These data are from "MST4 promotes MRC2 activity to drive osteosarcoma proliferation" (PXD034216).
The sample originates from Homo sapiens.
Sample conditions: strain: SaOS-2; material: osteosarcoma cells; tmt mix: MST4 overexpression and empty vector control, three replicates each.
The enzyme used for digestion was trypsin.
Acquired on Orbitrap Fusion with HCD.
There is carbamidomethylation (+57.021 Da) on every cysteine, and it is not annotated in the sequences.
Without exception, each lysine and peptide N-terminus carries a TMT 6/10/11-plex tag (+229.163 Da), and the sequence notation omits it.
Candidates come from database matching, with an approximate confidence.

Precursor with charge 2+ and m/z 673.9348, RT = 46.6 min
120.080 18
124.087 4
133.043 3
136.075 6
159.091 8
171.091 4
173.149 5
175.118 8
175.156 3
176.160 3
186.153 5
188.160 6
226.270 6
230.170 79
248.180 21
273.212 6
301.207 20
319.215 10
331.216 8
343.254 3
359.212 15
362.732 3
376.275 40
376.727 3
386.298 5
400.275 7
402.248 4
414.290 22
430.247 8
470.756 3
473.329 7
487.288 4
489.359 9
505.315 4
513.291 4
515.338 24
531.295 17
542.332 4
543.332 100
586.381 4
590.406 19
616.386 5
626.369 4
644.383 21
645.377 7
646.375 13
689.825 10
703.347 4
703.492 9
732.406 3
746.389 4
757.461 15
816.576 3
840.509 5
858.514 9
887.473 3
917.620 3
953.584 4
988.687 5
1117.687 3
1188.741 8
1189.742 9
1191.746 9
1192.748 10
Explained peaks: 376.275 -> y1+, 489.359 -> y2+, 590.406 -> y3+, 703.492 -> y4+, 816.576 -> y5+, 917.620 -> y6+, 359.212 -> b1+, 430.247 -> b2+, 531.295 -> b3+, 644.383 -> b4+, 757.461 -> b5+, 858.514 -> b6+, 400.275 -> y5-NH3++, 513.291 -> b3-H2O+, 626.369 -> b4-H2O+, 840.509 -> b6-H2O+, 953.584 -> b7-H2O+, 331.216 -> a1+, 402.248 -> a2+, 616.386 -> a4+, 230.170 -> whole tag
Candidate: EATLITIK
Confidence: secure
Molecular formula: C56[13C]8H113N11[15N]2O17 | Monoisotopic mass: 1345.8586 Da | Error: -2.7 ppm | Bonds covered: 7 of 7 | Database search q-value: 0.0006 | Neutral mass: 1345.855 Da | Order not shown by the fragments: none